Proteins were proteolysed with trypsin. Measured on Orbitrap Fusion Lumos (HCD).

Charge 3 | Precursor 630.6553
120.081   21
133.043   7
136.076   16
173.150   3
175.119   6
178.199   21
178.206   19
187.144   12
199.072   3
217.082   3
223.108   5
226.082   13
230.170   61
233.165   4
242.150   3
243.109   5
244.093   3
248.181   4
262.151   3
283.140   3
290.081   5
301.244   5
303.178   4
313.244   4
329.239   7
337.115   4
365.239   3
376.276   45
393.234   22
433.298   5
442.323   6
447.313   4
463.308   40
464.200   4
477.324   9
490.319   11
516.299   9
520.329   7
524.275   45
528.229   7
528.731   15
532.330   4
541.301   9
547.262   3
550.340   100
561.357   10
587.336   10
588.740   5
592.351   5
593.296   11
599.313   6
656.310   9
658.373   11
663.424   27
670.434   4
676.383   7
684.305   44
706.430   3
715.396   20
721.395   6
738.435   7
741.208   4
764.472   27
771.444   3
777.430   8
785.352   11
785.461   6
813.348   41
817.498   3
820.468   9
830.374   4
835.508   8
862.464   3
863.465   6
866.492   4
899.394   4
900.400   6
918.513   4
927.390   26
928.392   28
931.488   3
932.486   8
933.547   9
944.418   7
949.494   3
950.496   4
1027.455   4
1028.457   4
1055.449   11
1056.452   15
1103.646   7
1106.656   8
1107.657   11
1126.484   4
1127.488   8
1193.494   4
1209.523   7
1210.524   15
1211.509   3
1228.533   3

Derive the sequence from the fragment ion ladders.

The precursor at m/z 630.6553 with charge 3+ has a neutral mass of 1888.944 Da.

y series from the C-terminal end, starting value H2O + H+ (19.018):
y1 376.276: +357.258 = K(+229.16)
y2 463.308: +87.032 = S
y3 550.340: +87.032 = S
y4 663.424: +113.084 = L/I
y5 764.472: +101.048 = T
y6 835.508: +71.036 = A
Beyond the last y ion, up to the whole peptide (MH+): 1054.44 = a stretch that the mass alone does not identify

b series (read from the N-terminus; start 1.007, a proton):
b1 393.234: +392.227 = Y with the terminal +229.16
b2 524.275: +131.041 = M
b3 684.305: +160.030 = C(+57.02)
b4 813.348: +129.043 = E
b5 927.390: +114.042 = N
b6 1055.449: +128.059 = Q
b7 1126.484: +71.035 = A

Record: peptide (tmt)-YMC(cam)ENQATISSK(tmt), matched; mass 1888.943 Da, calculated. Telling L from I takes more than these masses.

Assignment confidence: secure
Matched peaks: y1 at 376.276, y2 at 463.308, y3 at 550.340, y4 at 663.424, y5 at 764.472, y6 at 835.508, b1 at 393.234, b2 at 524.275, b3 at 684.305, b4 at 813.348, b5 at 927.390, b6 at 1055.449, b7 at 1126.484, y3-18 at 532.330, y6-18 at 817.498, b8-18 at 1209.523, a1 at 365.239, a3 at 656.310, a4 at 785.352, a5 at 899.394, a6 at 1027.455, int(EN-18) at 226.082, int(NQ) at 243.109, int(EN) at 244.093, int(C(cam)E) at 290.081, Imm-C(cam) at 133.043, Imm-Y at 136.076, tag ion at 230.170, b5 M+1 at 928.392, a6 M+1 at 1028.457, b6 M+1 at 1056.452
Looks chimeric with: (tmt)-TGQAAGFSYTDANK(tmt) [z=3] - y2 at 490.319, b3 at 516.299, y3 at 561.357, b4 at 587.336, b5 at 658.373, y4 at 676.383, b6 at 715.396, y5 at 777.430, b7 at 862.464, b8 at 949.494